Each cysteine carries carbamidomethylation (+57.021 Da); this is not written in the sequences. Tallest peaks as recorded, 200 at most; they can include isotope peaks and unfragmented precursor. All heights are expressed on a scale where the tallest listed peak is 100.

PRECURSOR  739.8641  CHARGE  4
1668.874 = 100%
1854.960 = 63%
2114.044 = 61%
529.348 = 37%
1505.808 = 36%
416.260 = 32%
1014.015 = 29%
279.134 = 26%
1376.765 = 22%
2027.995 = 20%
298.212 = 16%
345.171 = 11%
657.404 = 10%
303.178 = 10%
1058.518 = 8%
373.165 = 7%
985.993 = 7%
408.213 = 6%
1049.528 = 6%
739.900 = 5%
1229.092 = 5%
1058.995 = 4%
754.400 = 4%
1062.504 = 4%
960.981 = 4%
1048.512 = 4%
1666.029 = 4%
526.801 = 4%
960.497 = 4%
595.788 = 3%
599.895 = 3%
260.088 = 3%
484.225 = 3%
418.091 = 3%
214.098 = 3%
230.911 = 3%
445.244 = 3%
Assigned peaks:
260.088	SGD internal
303.178	y2
345.171	a2
373.165	b2
416.260	y3
445.244	y7-H2O++
529.348	y4
657.404	y5
1014.015	y16++
1048.512	y17-H2O++
1376.765	y11
1505.808	y12
1668.874	y13
1854.960	y14
2114.044	y17
Rank 1: WWKENVSGDWYELRAESYQILQR [99%]
Modified residues: none
Error: -1.0 ppm
Matched intensity: 75%
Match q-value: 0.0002
Protein: A-type ATP synthase subunit A (atpA, A0A060HN08)
Position in protein: 447-469
Measured neutral mass: 2955.427 Da

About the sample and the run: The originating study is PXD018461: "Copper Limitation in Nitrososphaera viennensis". The biological source of the sample is Nitrososphaera viennensis EN76. Sample details: strain: EN76; material: cells; treatment: copper limitation (TETA chelator); time: 13 days; extract: TRIzol protein extract. Proteolysis was carried out with trypsin. Spectrometer: Q Exactive Plus. The software merged each recognised isotope cluster into one peak at charge 1.